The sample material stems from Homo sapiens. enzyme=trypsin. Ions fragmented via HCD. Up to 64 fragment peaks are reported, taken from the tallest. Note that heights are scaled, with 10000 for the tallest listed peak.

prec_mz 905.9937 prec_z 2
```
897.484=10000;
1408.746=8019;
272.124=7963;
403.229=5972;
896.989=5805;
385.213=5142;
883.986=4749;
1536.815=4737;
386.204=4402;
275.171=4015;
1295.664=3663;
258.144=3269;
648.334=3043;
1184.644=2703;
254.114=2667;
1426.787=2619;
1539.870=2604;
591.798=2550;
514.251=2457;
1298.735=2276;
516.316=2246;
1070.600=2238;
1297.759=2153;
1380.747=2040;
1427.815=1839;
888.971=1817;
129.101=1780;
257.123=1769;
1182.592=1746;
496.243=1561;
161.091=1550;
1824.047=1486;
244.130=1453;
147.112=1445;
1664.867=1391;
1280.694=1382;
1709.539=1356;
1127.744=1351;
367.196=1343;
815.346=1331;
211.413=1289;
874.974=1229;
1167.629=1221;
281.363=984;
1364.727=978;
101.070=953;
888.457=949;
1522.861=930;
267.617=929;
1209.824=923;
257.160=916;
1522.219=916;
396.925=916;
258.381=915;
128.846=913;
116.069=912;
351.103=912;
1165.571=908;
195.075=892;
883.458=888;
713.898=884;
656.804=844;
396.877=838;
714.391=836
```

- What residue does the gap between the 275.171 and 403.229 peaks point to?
  Gap of 128.058 observed, consistent with residue mass 128.059 for glutamine (Q).

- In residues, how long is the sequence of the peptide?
  Peptide length = 15 residues.

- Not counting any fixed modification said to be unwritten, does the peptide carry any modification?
  Yes, it bears acetylation on the N-terminus.

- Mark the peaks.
  101.070,immonium Q
116.069,a1
129.101,y1-H2O
147.112,y1
244.130,a2
254.114,b2-H2O
257.123,int QQ
257.160,y2-H2O
258.144,y2-NH3
272.124,b2
275.171,y2
367.196,b3-H2O
385.213,b3
386.204,y3-NH3
403.229,y3
496.243,b4-H2O
514.251,b4
516.316,y4
591.798,b10^2
648.334,b11^2
713.898,y12^2
896.989,precursor-H2O^2
897.484,precursor-NH3^2
1070.600,y9
1165.571,b10-NH3
1167.629,y10-NH3
1182.592,b10
1184.644,y10
1280.694,y11-NH3
1295.664,b11
1297.759,y11
1408.746,b12
1426.787,y12
1522.861,y13-NH3
1536.815,b13
1539.870,y13
1664.867,b14

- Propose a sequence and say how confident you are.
  [Acetyl]-TQLEINGRNNLIQQK (99%)